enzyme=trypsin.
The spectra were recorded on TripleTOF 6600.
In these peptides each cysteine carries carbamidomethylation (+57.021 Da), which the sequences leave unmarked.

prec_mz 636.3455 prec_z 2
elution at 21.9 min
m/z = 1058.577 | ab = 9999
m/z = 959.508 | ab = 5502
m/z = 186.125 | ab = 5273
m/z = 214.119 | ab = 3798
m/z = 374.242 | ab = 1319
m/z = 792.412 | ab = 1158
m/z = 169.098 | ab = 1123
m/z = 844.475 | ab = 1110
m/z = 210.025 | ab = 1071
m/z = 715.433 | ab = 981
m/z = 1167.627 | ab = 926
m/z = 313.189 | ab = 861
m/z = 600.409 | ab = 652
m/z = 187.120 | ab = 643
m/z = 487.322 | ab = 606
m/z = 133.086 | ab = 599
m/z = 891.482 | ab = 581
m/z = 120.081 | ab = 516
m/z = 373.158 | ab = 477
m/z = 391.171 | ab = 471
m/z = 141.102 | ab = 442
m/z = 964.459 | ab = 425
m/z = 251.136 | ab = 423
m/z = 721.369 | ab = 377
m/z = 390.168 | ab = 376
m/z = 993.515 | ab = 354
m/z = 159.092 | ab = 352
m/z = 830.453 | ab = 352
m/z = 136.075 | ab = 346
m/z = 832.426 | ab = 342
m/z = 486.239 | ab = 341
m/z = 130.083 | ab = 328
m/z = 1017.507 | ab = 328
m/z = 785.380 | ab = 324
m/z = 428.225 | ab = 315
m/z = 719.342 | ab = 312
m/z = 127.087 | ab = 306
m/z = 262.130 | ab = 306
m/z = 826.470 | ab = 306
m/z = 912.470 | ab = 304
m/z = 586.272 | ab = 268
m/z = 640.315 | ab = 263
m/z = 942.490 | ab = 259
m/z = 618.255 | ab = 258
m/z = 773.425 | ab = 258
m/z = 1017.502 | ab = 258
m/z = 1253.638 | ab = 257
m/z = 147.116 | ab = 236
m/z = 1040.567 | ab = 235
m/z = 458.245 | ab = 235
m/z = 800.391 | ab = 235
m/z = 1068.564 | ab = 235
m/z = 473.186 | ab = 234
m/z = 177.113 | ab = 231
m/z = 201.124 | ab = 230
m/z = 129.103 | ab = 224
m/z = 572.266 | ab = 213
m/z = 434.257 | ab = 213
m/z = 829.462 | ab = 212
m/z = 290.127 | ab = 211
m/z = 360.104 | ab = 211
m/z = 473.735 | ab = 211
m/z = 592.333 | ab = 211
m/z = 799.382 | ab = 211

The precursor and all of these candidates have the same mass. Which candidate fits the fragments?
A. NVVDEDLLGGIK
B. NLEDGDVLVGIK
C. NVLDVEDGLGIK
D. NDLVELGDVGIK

A, NVVDEDLLGGIK. Compare the matched b and y ions: 11 for A, 1 for B, 6 for C and 2 for D.

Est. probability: 0.99
Marked peaks: y10 = 1058.577 | y9 = 959.508 | a2 = 186.125 | b2 = 214.119 | y4 = 374.242 | y8 = 844.475 | y7 = 715.433 | b3 = 313.189 | y6 = 600.409 | y5 = 487.322 | b7 = 785.380 | y8-H2O = 826.470 | y9-NH3 = 942.490 | y1 = 147.116 | y10-H2O = 1040.567 | internal DEDL = 473.186 | y1-H2O = 129.103 | internal DED = 360.104